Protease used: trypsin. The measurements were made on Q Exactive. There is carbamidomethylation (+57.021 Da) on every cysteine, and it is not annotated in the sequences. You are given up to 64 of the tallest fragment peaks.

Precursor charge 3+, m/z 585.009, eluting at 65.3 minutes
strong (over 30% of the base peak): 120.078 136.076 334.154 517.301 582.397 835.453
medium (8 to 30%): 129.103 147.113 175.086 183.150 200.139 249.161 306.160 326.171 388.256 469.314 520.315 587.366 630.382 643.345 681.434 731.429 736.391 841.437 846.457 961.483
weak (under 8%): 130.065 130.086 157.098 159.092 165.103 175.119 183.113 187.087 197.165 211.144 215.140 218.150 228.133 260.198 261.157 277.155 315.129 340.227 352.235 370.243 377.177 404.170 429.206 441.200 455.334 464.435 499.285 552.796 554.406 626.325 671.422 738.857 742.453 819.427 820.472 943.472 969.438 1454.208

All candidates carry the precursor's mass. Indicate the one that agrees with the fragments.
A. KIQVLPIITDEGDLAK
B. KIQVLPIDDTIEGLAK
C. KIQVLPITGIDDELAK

B. A count of matched b and y ions gives 7 for A, 12 for B and 7 for C.

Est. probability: 99%
Matched peaks: 129.10 is y1-18, 130.09 is y1-17, 147.11 is y1, 200.14 is y2-18, 218.15 is y2, 326.17 is internal-PID, 340.23 is b6^2+, 352.24 is b3-18, 370.24 is b3, 388.26 is y4, 441.20 is internal-PIDD, 469.31 is b4, 499.29 is y5-18, 517.30 is y5, 554.41 is a5, 582.40 is b5, 630.38 is y6, 731.43 is y7, 846.46 is y8, 943.47 is y9-18, 961.48 is y9